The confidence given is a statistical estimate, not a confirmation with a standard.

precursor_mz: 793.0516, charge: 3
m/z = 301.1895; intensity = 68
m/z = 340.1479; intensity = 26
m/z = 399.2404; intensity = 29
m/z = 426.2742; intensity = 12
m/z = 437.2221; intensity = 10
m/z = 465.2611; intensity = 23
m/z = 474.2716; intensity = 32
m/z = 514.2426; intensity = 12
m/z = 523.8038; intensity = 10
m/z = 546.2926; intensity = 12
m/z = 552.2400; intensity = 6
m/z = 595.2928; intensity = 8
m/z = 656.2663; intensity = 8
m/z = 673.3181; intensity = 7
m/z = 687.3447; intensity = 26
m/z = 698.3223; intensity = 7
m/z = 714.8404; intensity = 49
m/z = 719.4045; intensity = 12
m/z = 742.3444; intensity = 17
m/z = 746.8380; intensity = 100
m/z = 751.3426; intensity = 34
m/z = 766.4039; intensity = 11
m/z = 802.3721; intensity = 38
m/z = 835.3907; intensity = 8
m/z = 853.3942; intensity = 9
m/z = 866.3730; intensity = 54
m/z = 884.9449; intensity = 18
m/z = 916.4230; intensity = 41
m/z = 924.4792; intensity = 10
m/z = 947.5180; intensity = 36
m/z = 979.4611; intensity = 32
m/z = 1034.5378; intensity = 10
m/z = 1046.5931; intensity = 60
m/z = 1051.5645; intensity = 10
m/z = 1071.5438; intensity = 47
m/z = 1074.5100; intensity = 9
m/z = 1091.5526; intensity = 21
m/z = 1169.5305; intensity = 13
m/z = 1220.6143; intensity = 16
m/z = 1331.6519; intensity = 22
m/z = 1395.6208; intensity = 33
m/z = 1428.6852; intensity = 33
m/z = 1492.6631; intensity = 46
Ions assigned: 751.34 y7; 866.37 y8; 979.46 y9; 1169.53 y10; 1395.62 y12; 698.32 y12++; 1492.66 y13; 746.84 y13++; 916.42 y17++; 399.24 b3; 687.34 y7-CH4SO; 802.37 y8-CH4SO; 1428.69 y13-CH4SO; 714.84 y13-CH4SO++; 742.34 PPEW[Trp->Kynurenin]LD internal
Peptide call: LVWFPGANPPEW[Trp->Kynurenin]LDGSM[Oxidation]IGDR [0.40]
Neutral mass: 2376.133 Da

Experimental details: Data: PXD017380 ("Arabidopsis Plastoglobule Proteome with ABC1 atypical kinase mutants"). Species sampled: Arabidopsis thaliana. Digestion protease: trypsin. The mass spectrometer used for acquisition was Q Exactive.